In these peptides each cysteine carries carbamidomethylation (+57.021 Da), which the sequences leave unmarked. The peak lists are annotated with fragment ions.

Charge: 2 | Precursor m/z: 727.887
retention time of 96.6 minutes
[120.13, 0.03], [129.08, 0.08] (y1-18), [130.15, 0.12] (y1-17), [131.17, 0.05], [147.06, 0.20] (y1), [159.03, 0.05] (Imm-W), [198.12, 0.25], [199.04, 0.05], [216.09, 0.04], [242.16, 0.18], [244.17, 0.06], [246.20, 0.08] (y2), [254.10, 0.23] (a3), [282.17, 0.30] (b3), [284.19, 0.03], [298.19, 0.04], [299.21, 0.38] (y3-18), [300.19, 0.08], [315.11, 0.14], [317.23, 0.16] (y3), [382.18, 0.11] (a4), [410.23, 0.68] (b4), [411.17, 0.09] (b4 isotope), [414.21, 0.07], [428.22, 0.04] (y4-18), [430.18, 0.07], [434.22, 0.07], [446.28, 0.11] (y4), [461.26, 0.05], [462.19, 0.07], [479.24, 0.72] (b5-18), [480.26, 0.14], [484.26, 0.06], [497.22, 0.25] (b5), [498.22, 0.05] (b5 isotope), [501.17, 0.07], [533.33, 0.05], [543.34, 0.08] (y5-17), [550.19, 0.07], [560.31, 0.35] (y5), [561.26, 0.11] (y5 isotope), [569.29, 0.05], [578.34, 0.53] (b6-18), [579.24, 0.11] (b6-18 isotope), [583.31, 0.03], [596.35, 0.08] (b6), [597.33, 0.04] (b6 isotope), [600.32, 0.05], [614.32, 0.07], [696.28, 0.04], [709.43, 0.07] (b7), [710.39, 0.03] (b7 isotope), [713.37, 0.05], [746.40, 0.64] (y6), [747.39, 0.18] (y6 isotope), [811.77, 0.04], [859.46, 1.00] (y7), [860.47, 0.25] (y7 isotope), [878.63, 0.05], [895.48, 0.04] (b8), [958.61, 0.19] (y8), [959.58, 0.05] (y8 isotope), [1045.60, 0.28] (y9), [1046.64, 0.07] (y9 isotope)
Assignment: [Gln->pyro-Glu]-QGLQSVLWNEAVK (confident, 99%)
PTMs: cyclisation to pyroglutamate on the N-terminus
Chemical formula: C66H103N17O20
Explained intensity: 79%
Bond coverage: 10 of 12
Observed mass: 1453.759 Da
Stretches of unproven order: Q1-L3

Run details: Species in the dataset: Rhizobium sp. Leaf68 and Sphingomonas sp. Leaf257. The protease here was trypsin. Recorded with HCD fragmentation (instrument: Orbitrap Fusion). Expect fragment mass errors of up to 0.5 m/z.